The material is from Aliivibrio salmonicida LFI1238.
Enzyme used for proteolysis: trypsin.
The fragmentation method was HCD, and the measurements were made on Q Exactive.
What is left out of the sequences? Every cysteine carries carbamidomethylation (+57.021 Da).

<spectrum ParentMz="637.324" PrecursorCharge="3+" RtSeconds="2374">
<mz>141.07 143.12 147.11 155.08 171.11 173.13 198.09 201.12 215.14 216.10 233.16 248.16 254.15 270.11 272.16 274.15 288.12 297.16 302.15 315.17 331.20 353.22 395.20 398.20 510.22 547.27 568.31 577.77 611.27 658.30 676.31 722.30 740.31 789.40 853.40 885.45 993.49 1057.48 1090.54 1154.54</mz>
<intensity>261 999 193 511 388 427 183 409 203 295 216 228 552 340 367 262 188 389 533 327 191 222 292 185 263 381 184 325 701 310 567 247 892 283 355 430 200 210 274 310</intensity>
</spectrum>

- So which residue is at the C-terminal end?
  Lysine [K].

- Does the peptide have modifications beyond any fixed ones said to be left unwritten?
  Yes, modified as follows: oxidation on M16.

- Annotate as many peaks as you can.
  143.12 a2, 147.11 y1, 155.08 PG internal, 171.11 b2, 173.13 TV-CO internal, 198.09 NT-H2O internal, 201.12 TV internal, 215.14 IT internal, 216.10 NT internal, 248.16 y2, 254.15 b3-H2O, 272.16 b3, 297.16 TVN-H2O internal, 302.15 PGF internal, 315.17 TVN internal, 331.20 y3-CH4SO, 353.22 b4-H2O, 395.20 y3, 510.22 y4, 547.27 y5-CH4SO, 568.31 b6-H2O, 577.77 y10++, 611.27 y5, 676.31 y6-CH4SO, 722.30 y6-H2O, 740.31 y6, 789.40 y7-CH4SO, 853.40 y7, 993.49 y9-CH4SO, 1057.48 y9, 1090.54 y10-CH4SO, 1154.54 y10

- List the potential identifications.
  GITVNTVAPGFIETDM[Oxidation]TK (confidence 99%)

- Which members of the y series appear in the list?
  y1, y2, y3, y4, y5, y6, y7, y9 and y10.

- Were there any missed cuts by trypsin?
  There are none.

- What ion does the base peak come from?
  The ion at m/z 143.12 is a2, corresponding to the first 2 residues (GI), charge 1+, minus CO.

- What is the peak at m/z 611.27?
  The annotation at m/z 611.27 is y5, which stands for the last 5 residues (TDMTK), charge 1+.